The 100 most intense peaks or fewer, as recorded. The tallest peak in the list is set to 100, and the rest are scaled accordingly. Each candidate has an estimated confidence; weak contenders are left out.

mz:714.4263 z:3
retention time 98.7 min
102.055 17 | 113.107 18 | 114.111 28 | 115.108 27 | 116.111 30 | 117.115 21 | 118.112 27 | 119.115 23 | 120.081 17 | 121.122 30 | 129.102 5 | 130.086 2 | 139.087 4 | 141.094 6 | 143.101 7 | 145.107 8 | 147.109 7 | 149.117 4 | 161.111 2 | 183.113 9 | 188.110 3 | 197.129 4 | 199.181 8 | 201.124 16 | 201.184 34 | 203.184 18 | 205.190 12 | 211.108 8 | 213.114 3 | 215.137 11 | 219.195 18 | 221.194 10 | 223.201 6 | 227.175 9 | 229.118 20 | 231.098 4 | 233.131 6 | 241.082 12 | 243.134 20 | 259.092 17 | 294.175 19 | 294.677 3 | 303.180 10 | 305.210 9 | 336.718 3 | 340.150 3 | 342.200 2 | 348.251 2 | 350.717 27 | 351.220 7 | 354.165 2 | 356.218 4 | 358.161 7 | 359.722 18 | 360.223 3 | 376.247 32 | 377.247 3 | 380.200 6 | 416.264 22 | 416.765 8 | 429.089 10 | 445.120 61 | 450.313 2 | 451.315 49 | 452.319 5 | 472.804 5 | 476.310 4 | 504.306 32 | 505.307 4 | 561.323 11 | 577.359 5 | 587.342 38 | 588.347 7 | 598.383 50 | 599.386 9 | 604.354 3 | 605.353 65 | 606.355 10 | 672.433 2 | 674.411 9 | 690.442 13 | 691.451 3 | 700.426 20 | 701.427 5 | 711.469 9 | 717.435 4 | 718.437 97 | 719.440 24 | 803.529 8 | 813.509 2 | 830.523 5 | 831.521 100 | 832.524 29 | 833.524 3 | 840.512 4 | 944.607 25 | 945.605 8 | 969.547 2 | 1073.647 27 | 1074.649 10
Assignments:
| m/z | ion |
|---|---|
| 451.315 | y1 +K(itraq8) |
| 598.383 | y2 +F |
| 711.469 | y3 +I |
| 840.512 | y4 +E |
| 969.547 | y5 +E |
| 376.247 | b1 +(itraq8)-A |
| 504.306 | b2 +Q |
| 605.353 | b3 +T |
| 718.437 | b4 +L |
| 831.521 | b5 +L |
| 944.607 | b6 +L |
| 1073.647 | b7 +E |
| 587.342 | b3-H2O |
| 700.426 | b4-H2O |
| 813.509 | b5-H2O |
| 348.251 | a1 |
| 476.310 | a2 |
| 577.359 | a3 |
| 690.442 | a4 |
| 803.529 | a5 |
| 197.129 | int. TL-H2O |
| 199.181 | int. LL-CO |
| 201.124 | int. EV-CO |
| 211.108 | int. EV-H2O |
| 215.137 | int. TL |
| 227.175 | int. LL |
| 229.118 | int. EV |
| 231.098 | int. EE-CO |
| 241.082 | int. EE-H2O |
| 243.134 | int. LE |
| 259.092 | int. EE |
| 340.150 | int. EVE-H2O |
| 342.200 | int. LEV |
| 356.218 | int. LLE |
| 358.161 | int. EVE |
| 102.055 | imm(E) |
| 305.210 | whole tag |
| 113.107 | reporter ion |
| 114.111 | reporter ion |
| 115.108 | reporter ion |
| 116.111 | reporter ion |
| 117.115 | reporter ion |
| 118.112 | reporter ion |
| 119.115 | reporter ion |
| 121.122 | reporter ion |
| 377.247 | b1 M+1 |
| 452.319 | y1 M+1 |
| 505.307 | b2 M+1 |
| 588.347 | b3-H2O M+1 |
| 599.386 | y2 M+1 |
| 606.355 | b3 M+1 |
| 691.451 | a4 M+1 |
| 701.427 | b4-H2O M+1 |
| 719.440 | b4 M+1 |
| 832.524 | b5 M+1 |
| 833.524 | b5 M+2 |
| 945.605 | b6 M+1 |
| 1074.649 | b7 M+1 |
ID: (itraq8)-AQTLLLEVEEIFK(itraq8), 0.99
Cleavages seen: 12 of 12; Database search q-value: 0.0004; Protein: Ectonucleoside triphosphate diphosphohydrolase 5 (Entpd5, Q6P6S9); Precursor neutral mass: 2140.257 Da; Stretches of unproven order: none

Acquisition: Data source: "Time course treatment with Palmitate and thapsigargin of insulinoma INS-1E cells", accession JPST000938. The analysed material came from Rattus rattus. Recorded for this sample: material: INS-1E insulinoma cells; strain: INS-1E. The protein sample was treated with trypsin for digestion. The fragmentation method was HCD, and the measurements were made on LTQ Orbitrap Velos.